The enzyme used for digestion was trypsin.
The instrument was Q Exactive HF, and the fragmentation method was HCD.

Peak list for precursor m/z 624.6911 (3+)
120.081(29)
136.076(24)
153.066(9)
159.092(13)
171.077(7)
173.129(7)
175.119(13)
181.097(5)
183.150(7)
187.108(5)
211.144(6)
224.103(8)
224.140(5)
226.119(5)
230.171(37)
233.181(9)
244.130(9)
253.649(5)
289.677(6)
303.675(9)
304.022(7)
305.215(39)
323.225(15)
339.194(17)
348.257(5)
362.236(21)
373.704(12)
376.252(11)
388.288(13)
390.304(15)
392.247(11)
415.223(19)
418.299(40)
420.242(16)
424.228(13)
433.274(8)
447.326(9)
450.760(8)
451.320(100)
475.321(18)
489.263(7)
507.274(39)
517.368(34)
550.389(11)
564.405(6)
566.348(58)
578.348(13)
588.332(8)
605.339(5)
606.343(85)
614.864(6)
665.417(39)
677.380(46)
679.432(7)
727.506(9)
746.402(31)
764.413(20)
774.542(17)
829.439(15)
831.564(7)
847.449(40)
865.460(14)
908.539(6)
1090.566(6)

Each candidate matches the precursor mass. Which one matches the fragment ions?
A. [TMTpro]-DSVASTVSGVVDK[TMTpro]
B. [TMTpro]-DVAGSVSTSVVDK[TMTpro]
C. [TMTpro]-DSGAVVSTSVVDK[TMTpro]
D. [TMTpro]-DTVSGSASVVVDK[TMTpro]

A, sequence [TMTpro]-DSVASTVSGVVDK[TMTpro]. The b and y ions that match come to 10 for A, 5 for B, 5 for C and 5 for D.

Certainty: confident, 99%
Assigned peaks:
187.108	internal SV
226.119	internal VSG-H2O
244.130	internal VSG
305.215	intact tag
392.247	a1
420.242	b1
451.320	y1
489.263	b2-H2O
507.274	b2
566.348	y2
578.348	a3
588.332	b3-H2O
606.343	b3
665.417	y3
677.380	b4
746.402	b5-H2O
764.413	b5
847.449	b6-H2O
865.460	b6
908.539	y6
1090.566	b9-H2O